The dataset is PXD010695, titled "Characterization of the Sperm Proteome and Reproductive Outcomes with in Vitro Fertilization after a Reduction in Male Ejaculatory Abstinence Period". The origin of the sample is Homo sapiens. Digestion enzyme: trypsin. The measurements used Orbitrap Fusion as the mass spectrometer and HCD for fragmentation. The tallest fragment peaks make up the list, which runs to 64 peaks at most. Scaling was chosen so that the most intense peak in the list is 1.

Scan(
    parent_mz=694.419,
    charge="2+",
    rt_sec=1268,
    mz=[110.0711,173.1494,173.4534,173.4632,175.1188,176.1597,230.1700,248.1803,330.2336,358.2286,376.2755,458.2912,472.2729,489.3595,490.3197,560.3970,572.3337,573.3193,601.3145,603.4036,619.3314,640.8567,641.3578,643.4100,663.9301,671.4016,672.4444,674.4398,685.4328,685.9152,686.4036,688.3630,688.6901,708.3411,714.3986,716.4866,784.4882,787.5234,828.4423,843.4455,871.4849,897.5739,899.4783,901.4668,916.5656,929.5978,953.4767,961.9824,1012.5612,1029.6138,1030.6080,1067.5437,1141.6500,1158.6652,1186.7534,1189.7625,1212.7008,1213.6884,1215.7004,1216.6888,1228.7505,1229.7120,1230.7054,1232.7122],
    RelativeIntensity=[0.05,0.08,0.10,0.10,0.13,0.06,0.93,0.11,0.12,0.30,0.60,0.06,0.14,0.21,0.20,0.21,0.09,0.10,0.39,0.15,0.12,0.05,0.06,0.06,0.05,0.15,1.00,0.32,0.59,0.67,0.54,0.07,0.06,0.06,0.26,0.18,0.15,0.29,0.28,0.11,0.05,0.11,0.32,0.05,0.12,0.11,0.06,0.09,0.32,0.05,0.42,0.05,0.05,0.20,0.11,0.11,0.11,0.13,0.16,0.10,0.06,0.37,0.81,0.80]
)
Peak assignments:
* 230.1700 = whole tag
* 330.2336 = a1
* 358.2286 = b1
* 376.2755 = y1
* 472.2729 = b2
* 489.3595 = y2
* 560.3970 = y3
* 573.3193 = a3
* 601.3145 = b3
* 674.4398 = y4
* 686.4036 = a4
* 714.3986 = b4
* 787.5234 = y5
* 828.4423 = b5
* 871.4849 = a6
* 899.4783 = b6
* 916.5656 = y6
* 1012.5612 = b7
* 1030.6080 = y7
Best candidate: [+229.1629]-QNELNALK[+229.1629], probability 0.99
Formula: C55[13C]8H108N14[15N]2O18 | Explained intensity: 42% | Measured neutral mass: 1386.823 Da | Residues whose order the peaks leave open: none